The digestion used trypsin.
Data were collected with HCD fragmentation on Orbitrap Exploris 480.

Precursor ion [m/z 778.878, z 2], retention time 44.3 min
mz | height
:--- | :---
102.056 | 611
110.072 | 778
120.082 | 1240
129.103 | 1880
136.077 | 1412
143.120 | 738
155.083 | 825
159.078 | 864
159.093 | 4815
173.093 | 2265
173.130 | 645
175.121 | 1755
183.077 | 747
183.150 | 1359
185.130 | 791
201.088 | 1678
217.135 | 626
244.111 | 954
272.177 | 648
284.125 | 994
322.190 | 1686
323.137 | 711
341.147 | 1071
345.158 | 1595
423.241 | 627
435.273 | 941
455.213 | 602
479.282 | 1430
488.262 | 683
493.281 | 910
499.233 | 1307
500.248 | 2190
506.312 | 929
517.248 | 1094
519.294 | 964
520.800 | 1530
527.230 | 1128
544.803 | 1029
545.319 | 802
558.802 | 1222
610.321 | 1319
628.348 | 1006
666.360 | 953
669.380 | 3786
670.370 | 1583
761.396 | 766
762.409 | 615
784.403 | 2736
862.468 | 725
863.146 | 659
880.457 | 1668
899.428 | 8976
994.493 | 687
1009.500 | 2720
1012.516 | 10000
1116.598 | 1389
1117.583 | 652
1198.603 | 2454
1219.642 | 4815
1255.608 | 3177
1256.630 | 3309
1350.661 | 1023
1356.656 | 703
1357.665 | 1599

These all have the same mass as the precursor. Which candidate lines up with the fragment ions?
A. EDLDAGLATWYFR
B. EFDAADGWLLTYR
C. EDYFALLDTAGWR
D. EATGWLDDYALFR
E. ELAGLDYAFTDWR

Option: D; peptide: EATGWLDDYALFR. b and y ions that find a matching peak: 2 for A, 1 for B, 1 for C, 12 for D and 1 for E.

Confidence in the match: 99%
Fragment annotation:
102.06,a1
120.08,Imm-F
136.08,Imm-Y
159.08,int(TG)
159.09,Imm-W
173.09,a2
175.12,y1
183.08,b2-18
185.13,int(AL)
201.09,b2
244.11,int(GW)
284.13,b3-18
322.19,y2
341.15,b4-18
345.16,int(TGW)
435.27,y3
506.31,y4
527.23,b5-18
669.38,y5
784.40,y6
899.43,y7
994.49,y8-18
1012.52,y8
1198.60,y9
1255.61,y10
1356.66,y11